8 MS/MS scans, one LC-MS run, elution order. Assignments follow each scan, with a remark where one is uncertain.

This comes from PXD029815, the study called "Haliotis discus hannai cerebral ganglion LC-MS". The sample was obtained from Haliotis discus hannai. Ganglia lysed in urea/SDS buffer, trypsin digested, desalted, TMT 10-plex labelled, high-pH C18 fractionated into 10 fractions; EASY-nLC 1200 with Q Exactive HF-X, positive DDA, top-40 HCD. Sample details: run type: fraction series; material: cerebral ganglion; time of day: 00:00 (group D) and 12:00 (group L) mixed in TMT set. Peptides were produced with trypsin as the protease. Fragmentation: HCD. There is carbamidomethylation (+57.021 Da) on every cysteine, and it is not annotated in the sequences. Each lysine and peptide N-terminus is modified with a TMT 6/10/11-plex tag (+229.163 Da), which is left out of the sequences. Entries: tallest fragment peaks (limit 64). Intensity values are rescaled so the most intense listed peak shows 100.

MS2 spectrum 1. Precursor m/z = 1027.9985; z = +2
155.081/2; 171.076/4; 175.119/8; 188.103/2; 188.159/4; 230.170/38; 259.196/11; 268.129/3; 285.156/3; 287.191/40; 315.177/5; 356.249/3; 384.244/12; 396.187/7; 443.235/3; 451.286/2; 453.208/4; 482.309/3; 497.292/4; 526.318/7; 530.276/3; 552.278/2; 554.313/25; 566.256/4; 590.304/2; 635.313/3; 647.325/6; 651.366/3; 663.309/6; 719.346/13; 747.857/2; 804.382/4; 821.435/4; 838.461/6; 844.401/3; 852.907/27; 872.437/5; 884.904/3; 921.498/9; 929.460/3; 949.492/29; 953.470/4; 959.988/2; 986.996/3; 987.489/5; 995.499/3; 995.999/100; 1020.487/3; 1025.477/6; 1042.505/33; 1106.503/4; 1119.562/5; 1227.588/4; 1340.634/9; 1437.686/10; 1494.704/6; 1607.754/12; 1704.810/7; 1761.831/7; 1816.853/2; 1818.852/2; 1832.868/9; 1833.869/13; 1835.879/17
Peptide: GPP(+15.99)GPP(+15.99)GQP(+15.99)GPQGFQGM(+15.99)R - possible, 55% or GPP(+15.99)GPP(+15.99)GQP(+15.99)GP(+15.99)QGFQGMR - unlikely, 20% or none of these - unlikely, 25%
The fragments leave the site open.
Peak annotations for the leading candidate:
175.12 y1
1106.50 y10
884.90 y17^2+
287.19 b1
384.24 b2
497.29 b3
554.31 b4
651.37 b5
821.44 b7
949.49 b8
1119.56 b10
315.18 y3-64
443.24 y4-64
590.30 y5-64
647.33 y6-64
872.44 y8-64
929.46 y9-64
1042.51 y10-64
1227.59 y12-64
1340.63 y13-64
1437.69 y14-64
1494.70 y15-64
1607.75 y16-64
1704.81 y17-64
852.91 y17-64^2+
259.20 a1
356.25 a2
526.32 a4
921.50 a8
996.00 p-64^2+
268.13 int. PP(+15.99)G
396.19 int. PP(+15.99)GQ
453.21 int. P(+15.99)GPQG
566.26 int. P(+15.99)GPP(+15.99)GQ
230.17 whole tag

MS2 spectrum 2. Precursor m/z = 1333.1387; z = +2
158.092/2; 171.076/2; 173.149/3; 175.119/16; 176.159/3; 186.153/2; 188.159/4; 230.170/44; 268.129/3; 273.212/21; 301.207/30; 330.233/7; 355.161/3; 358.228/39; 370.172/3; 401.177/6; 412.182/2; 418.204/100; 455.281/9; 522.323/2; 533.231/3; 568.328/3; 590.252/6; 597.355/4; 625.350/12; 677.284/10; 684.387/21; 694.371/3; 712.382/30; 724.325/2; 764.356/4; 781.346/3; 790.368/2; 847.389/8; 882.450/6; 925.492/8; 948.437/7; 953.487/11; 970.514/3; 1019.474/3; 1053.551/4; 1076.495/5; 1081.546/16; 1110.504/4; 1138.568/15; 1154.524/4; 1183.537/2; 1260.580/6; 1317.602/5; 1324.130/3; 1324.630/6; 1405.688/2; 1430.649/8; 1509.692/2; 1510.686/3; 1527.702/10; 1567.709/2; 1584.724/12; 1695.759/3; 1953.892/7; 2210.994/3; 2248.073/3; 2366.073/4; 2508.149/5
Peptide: AGPP(+15.99)GSP(+15.99)GAQGPP(+15.99)GPSGATGLSGDGGER - likely, 75% or none of these - unlikely, 25%
Peak annotations:
175.12 y1
418.20 y4
533.23 y5
590.25 y6
677.28 y7
790.37 y8
847.39 y9
948.44 y10
1019.47 y11
1076.50 y12
1260.58 y14
1317.60 y15
1430.65 y16
1527.70 y17
764.36 y17^2+
1584.72 y18
1953.89 y22
2210.99 y25
1154.52 y26^2+
301.21 b1
358.23 b2
455.28 b3
568.33 b4
625.35 b5
712.38 b6
882.45 b8
953.49 b9
1081.55 b10
1138.57 b11
1405.69 b14
2248.07 b24
158.09 y1-17
401.18 y4-17
1509.69 y17-18
1510.69 y17-17
1567.71 y18-17
1695.76 y19-17
694.37 b6-18
273.21 a1
330.23 a2
597.36 a5
684.39 a6
925.49 a9
1053.55 a10
1324.13 p-18^2+
1324.63 p-17^2+
171.08 int. P(+15.99)G
268.13 int. GPP(+15.99)
355.16 int. PP(+15.99)GS
370.17 int. P(+15.99)GAQ
412.18 int. P(+15.99)GPSG
230.17 whole tag

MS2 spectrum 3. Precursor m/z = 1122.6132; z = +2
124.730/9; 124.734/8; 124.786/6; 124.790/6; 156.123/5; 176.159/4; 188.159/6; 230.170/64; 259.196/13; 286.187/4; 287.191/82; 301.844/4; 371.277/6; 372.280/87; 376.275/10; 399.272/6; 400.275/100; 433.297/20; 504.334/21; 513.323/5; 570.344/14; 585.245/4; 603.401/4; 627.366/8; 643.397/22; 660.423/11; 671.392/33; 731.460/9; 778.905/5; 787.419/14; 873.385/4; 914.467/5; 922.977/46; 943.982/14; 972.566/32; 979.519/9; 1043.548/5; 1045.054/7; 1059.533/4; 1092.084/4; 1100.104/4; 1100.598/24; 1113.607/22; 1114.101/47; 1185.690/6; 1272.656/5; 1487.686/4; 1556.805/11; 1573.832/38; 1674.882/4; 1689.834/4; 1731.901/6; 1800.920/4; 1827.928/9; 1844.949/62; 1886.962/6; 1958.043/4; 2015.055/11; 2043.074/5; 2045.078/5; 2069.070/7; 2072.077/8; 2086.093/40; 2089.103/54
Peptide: GLP(+15.99)GTP(+15.99)GMSGRP(+15.99)GAAGVAGK - possible, 60% or GLP(+15.99)GTPGM(+15.99)SGRP(+15.99)GAAGVAGK - unlikely, 15% or none of these - unlikely, 25%
The fragments leave the site open.
Peak annotations for the leading candidate:
376.28 y1
433.30 y2
504.33 y3
603.40 y4
660.42 y5
731.46 y6
972.57 y9
1185.69 y11
1573.83 y15
787.42 y15^2+
1674.88 y16
1731.90 y17
1844.95 y18
922.98 y18^2+
1958.04 y19
979.52 y19^2+
287.19 b1
400.28 b2
513.32 b3
570.34 b4
671.39 b5
1059.53 b9
1272.66 b11
643.40 y5-17
1556.81 y15-17
778.91 y15-17^2+
1827.93 y18-17
914.47 y18-17^2+
259.20 a1
372.28 a2
1113.61 p-18^2+
1114.10 p-17^2+
230.17 whole tag

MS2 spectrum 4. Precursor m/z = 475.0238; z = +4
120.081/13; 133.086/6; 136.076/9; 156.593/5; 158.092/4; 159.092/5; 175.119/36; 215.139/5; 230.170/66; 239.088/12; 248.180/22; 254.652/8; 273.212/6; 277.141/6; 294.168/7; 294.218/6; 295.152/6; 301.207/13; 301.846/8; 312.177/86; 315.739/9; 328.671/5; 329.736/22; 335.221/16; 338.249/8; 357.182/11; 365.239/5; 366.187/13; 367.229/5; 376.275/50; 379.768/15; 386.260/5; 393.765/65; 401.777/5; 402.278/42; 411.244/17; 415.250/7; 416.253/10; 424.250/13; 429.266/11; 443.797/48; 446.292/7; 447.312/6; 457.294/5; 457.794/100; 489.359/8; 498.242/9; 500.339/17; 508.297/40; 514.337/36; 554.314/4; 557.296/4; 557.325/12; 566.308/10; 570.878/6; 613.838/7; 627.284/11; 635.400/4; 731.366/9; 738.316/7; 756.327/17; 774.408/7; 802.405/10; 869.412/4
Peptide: KAQQLIEEADHR isolated at M+1 - confident, 99%
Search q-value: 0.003; Protein match: Paramyosin (A0A286QYA2); Position in protein: 821-832; Stretches of unproven order: A9-D10
Peak annotations:
175.12 y1
312.18 y2
156.59 y2^2+
498.24 y4
627.28 y5
756.33 y6
869.41 y7
294.22 b1^2+
329.74 b2^2+
393.77 b3^2+
457.79 b4^2+
514.34 b5^2+
570.88 b6^2+
635.40 b7^2+
158.09 y1-17
294.17 y2-18
295.15 y2-17
738.32 y6-18
230.17 whole tag

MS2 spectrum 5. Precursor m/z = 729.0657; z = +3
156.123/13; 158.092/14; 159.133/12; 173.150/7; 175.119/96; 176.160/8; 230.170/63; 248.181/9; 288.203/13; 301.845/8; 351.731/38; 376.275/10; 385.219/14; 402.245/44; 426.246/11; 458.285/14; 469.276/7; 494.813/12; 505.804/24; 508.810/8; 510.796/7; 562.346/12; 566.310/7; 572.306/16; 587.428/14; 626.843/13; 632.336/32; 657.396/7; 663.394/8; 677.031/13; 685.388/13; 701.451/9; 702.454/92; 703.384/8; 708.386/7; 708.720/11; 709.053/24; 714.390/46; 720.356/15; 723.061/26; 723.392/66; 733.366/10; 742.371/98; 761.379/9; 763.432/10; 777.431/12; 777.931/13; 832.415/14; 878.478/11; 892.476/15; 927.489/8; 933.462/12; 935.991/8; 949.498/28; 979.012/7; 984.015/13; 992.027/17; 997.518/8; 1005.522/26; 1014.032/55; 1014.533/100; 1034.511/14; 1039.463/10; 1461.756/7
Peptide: unidentified

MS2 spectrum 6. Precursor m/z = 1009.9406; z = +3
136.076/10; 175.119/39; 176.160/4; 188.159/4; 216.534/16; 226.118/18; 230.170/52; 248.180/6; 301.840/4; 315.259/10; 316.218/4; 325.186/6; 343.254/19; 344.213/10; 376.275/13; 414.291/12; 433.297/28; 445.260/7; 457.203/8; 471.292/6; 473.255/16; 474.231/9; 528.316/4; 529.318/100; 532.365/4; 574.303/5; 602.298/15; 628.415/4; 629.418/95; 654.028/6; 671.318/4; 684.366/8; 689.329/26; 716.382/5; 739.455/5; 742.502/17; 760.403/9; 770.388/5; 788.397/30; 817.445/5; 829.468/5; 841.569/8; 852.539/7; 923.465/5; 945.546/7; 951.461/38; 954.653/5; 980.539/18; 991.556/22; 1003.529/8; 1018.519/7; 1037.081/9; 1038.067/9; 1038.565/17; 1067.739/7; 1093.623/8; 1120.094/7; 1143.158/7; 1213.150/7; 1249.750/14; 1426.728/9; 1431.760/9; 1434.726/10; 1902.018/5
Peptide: LADPLIVHRPAHASHDILVIPVGK isolated at M+1 - confident, 99%
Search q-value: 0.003; Protein match: Hemocyanin type 1 (A0A7R6RYX0); Position in protein: 3310-3333; Stretches of unproven order: P4-L5, V7-D16
Peak annotations:
376.28 y1
433.30 y2
532.37 y3
629.42 y4
742.50 y5
841.57 y6
954.65 y7
1067.74 y8
1249.75 y21^2+
343.25 b1
414.29 b2
529.32 b3
739.46 b5
852.54 b6
980.54 b16^2+
1037.08 b17^2+
1093.62 b18^2+
1143.16 b19^2+
315.26 a1
230.17 whole tag

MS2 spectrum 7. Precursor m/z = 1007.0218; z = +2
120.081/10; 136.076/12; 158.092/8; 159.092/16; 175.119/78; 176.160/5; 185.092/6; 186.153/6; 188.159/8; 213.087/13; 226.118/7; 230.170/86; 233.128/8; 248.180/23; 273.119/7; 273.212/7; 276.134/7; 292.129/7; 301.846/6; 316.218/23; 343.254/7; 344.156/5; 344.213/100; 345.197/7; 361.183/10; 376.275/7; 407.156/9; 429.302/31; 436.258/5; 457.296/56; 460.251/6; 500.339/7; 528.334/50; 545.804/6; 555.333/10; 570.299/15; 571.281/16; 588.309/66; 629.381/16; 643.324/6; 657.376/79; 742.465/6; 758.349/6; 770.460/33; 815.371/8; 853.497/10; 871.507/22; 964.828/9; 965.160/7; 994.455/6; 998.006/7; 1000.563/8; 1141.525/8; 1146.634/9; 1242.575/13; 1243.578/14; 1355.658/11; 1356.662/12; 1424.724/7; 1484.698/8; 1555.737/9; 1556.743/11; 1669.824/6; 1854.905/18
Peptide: NLAEITFQYDQVADR isolated at M+1 - confident, 99%
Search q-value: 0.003; Protein match: Paramyosin (A0A286QYA2); Position in protein: 57-71; Stretches of unproven order: Y9-D10, A13-D14
Peak annotations:
175.12 y1
361.18 y3
460.25 y4
588.31 y5
994.46 y8
1141.53 y9
1242.58 y10
1355.66 y11
1484.70 y12
1555.74 y13
344.21 b1
457.30 b2
528.33 b3
657.38 b4
770.46 b5
871.51 b6
1146.63 b8
1424.72 b10
158.09 y1-17
273.12 y2-17
344.16 y3-17
570.30 y5-18
571.28 y5-17
853.50 b6-18
1000.56 b7-18
316.22 a1
429.30 a2
500.34 a3
629.38 a4
742.47 a5
998.01 p-17^2+
276.13 int. FQ
292.13 int. QY
407.16 int. QYD
120.08 imm(F)
136.08 imm(Y)
230.17 whole tag
1243.58 y10 isotope
1356.66 y11 isotope
1556.74 y13 isotope

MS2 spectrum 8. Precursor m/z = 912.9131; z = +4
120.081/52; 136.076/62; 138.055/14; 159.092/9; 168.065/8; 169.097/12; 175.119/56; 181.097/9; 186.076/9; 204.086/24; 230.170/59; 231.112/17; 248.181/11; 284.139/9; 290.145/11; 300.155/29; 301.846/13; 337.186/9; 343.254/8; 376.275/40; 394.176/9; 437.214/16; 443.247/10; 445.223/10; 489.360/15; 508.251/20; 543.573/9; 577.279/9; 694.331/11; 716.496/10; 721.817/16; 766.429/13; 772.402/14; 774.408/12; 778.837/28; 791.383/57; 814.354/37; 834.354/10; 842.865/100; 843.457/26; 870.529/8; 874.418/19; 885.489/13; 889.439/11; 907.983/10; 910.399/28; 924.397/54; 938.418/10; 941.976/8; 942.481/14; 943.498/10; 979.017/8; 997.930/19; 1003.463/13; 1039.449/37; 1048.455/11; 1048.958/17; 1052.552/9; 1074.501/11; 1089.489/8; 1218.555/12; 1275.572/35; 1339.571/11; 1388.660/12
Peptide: ICRDDYTCENAGYFTVLGGSAEM(+15.99)PWAFDR isolated at M+2 - confident, 99%
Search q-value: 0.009; Protein match: Hemocyanin type 1 (A0A7R6RYX0); Position in protein: 2011-2039; Stretches of unproven order: C2-D4, Y6-T7, C8-E9, V16-L17, G18-E22
Peak annotations:
175.12 y1
290.15 y2
437.21 y3
508.25 y4
694.33 y5
791.38 y6
938.42 y7
1339.57 y12
343.25 b1
774.41 b4
889.44 b5
445.22 b5^2+
577.28 b7^2+
721.82 b9^2+
778.84 b10^2+
814.35 b11^2+
842.87 b12^2+
924.40 b13^2+
997.93 b14^2+
1048.46 b15^2+
874.42 y7-64
1003.46 y8-64
1074.50 y9-64
1218.56 y11-64
1275.57 y12-64
1388.66 y13-64
834.35 b12-17^2+
1039.45 b15-18^2+
284.14 int. PW
120.08 imm(F)
136.08 imm(Y)
159.09 imm(W)
230.17 whole tag
1048.96 b15^2+ isotope